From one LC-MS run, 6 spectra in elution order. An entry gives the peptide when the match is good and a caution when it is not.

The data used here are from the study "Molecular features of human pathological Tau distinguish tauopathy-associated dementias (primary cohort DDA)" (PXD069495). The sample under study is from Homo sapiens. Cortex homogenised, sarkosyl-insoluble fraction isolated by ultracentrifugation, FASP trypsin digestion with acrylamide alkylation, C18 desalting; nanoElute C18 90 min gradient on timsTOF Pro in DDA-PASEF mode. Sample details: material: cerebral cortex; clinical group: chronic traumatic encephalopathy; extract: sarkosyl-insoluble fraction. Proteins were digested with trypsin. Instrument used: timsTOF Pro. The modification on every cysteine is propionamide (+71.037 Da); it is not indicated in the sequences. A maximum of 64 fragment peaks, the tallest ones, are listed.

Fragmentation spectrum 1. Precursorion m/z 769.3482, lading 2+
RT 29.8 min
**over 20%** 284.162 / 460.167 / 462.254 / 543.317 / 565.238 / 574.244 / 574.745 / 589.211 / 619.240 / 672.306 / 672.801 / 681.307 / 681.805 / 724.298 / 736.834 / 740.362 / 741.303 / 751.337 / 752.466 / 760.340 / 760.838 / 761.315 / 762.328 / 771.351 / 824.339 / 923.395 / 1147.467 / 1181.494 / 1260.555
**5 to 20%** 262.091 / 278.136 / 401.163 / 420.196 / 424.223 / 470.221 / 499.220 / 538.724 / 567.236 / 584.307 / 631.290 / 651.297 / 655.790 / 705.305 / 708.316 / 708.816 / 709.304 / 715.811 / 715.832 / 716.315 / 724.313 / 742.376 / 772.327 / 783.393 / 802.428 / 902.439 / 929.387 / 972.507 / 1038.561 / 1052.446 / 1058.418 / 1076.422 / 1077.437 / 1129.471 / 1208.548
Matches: {"DSQEEEKTEALTSA": "60%", "none of these": "40%"}
Measured neutral mass: 1536.682 Da
Peaks accounted for:
| m/z | ion |
|---|---|
| 1147.467 | b10 |
| 681.805 | b12^2+i |
| 681.307 | b12^2 |
| 760.838 | prec-NH3^2 |
| 1260.555 | b11 |
| 574.745 | b10^2+i |
| 460.167 | b4 |
| 760.340 | prec-H2O^2 |
| 574.244 | b10^2 |
| 589.211 | b5 |
| 672.801 | b12-NH3^2 |
| 672.306 | b12-H2O^2 |
| 462.254 | y5 |
| 565.238 | b10-H2O^2 |
| 716.315 | b13-NH3^2 |
| 538.724 | b9^2 |
| 1076.422 | b9 |
| 802.428 | y8-H2O |
| 715.811 | b13-H2O^2 |
| 1058.418 | b9-H2O |
| 278.136 | y3 |
| 1129.471 | b10-H2O |
| 929.387 | b8-H2O |

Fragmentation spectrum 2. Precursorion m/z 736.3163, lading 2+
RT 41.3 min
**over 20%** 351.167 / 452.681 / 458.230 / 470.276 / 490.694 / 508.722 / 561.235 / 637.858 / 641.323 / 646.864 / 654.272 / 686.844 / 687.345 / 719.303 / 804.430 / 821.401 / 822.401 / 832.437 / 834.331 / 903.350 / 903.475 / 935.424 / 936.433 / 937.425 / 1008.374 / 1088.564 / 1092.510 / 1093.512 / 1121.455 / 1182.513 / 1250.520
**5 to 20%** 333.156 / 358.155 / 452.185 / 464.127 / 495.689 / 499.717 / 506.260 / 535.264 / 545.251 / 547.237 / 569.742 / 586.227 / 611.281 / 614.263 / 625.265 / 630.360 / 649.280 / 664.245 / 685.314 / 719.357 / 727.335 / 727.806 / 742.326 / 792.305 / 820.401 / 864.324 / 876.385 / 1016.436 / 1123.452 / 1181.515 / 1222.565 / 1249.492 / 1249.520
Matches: {"KEAESCDCLQGF": "99%"}
Elemental formula: C60H94N16O23S2 | Measured neutral mass: 1470.618 Da | Order taken from the database: K1-E4, G11-F12
Peaks accounted for:
| m/z | ion |
|---|---|
| 1008.374 | b8 |
| 1121.455 | b9 |
| 834.331 | b7 |
| 458.230 | b4 |
| 351.167 | y3 |
| 719.303 | b6 |
| 1250.520 | b10+i |
| 561.235 | b9^2 |
| 1249.520 | b10 |
| 727.806 | prec-NH3^2 |
| 545.251 | b5 |
| 333.156 | y3-H2O |
| 625.265 | b10^2 |
| 464.127 | internal CDC |
| 495.689 | b8-H2O^2 |

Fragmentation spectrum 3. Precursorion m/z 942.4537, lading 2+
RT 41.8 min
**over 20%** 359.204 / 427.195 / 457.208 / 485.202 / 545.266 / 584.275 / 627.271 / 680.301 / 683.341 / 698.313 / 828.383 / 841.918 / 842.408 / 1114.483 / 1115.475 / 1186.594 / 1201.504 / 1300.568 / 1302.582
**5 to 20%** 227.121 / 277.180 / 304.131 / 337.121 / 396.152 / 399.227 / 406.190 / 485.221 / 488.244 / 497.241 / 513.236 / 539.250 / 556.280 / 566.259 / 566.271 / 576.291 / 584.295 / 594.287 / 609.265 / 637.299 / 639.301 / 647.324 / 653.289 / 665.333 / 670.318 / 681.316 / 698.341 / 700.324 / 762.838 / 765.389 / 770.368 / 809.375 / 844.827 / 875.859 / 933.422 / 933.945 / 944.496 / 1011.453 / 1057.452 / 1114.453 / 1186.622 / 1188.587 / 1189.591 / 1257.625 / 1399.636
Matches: {"GGSPGAAEAPGSAQVAGLCGR": "90%"}
Elemental formula: C76H126N26O28S | Protein match: Amyloid beta precursor like protein 1 (APLP1, P51693) | Location: 42-62 | Measured neutral mass: 1882.893 Da | Order taken from the database: G1-S3, P4-A6, A7-E8, G11-V15, G17-L18, C19-R21
Peaks accounted for:
| m/z | ion |
|---|---|
| 1186.594 | y12 |
| 698.313 | b9 |
| 545.266 | y11^2 |
| 841.918 | y18^2 |
| 627.271 | b8 |
| 680.301 | b9-H2O |
| 427.195 | b6 |
| 576.291 | y5 |
| 647.324 | y6 |
| 406.190 | y3 |
| 609.265 | b8-H2O |
| 933.945 | prec-NH3^2 |
| 670.318 | a9 |
| 1257.625 | y13 |

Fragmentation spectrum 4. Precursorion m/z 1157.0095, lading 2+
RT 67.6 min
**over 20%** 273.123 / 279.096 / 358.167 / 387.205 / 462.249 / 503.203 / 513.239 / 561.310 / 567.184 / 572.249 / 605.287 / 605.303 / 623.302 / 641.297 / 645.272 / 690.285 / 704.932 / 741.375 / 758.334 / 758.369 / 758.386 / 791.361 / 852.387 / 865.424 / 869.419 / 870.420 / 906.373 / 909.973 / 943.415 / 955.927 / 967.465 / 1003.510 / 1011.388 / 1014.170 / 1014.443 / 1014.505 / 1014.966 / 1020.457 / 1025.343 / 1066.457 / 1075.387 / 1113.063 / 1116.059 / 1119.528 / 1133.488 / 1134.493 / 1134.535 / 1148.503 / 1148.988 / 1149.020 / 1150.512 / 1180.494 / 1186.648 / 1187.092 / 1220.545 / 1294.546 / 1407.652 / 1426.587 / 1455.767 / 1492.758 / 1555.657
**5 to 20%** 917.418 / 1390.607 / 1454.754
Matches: {"VWTSGQVEEYDLDADDIN[+0.9840]SR": "55%", "none of these": "45%"}
Measured neutral mass: 2312.004 Da
Peaks accounted for:
| m/z | ion |
|---|---|
| 387.205 | b3 |
| 1014.443 | y18^2 |
| 758.386 | b7 |
| 273.123 | internal SGQ |
| 605.287 | y5 |
| 513.239 | b5-H2O |
| 1426.587 | y12 |
| 1134.493 | y10 |
| 1294.546 | b11 |
| 641.297 | b6-H2O |
| 1407.652 | b12 |
| 791.361 | y7 |
| 1148.503 | prec-NH3^2 |
| 869.419 | b8-H2O |
| 1555.657 | y13 |
| 906.373 | y8 |
| 1390.607 | b12-NH3 |

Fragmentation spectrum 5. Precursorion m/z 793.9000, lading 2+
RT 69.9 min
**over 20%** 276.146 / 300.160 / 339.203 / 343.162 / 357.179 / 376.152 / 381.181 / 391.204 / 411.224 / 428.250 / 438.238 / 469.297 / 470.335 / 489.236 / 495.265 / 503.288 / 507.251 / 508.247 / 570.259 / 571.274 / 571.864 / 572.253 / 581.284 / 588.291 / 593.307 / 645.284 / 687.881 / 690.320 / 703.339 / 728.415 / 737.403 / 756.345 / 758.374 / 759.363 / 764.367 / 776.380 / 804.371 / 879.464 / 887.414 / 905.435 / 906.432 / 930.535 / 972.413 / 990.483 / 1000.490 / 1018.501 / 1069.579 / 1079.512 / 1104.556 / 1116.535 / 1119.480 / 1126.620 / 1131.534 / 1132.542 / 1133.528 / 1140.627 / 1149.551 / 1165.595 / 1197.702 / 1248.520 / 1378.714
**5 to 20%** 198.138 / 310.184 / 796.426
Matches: unknown
Measured neutral mass: 1585.785 Da

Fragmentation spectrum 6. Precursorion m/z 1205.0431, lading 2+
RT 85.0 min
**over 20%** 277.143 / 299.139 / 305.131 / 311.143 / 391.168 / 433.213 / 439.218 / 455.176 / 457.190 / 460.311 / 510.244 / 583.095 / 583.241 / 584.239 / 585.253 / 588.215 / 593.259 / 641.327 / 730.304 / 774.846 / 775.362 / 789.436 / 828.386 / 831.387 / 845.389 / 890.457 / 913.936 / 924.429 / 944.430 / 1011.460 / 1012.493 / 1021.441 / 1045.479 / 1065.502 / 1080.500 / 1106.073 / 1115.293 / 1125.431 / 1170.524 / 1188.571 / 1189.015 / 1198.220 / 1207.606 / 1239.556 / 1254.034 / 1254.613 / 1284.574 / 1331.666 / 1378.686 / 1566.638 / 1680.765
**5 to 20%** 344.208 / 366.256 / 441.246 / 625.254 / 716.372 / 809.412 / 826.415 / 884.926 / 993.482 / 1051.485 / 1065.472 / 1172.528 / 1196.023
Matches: {"TLQPSNPADSNNPETLFQFSDS": "90%"}
Elemental formula: C103H153N27O40 | Protein match: Ribosomal protein S6 kinase alpha-5 (RPS6KA5, O75582) | Location: 779-800 | Measured neutral mass: 2408.072 Da | Order taken from the database: T1-N6, P7-A8, P13-E14, T15-L16, F19-S22
Peaks accounted for:
| m/z | ion |
|---|---|
| 730.304 | y6 |
| 1170.524 | y10 |
| 944.430 | y8 |
| 583.241 | y5 |
| 1239.556 | b12 |
| 924.429 | b9 |
| 1284.574 | y11 |
| 641.327 | b6 |
| 455.176 | y4 |
| 1011.460 | b10 |
| 1196.023 | prec-H2O^2 |
| 809.412 | b8 |
| 993.482 | b10-H2O |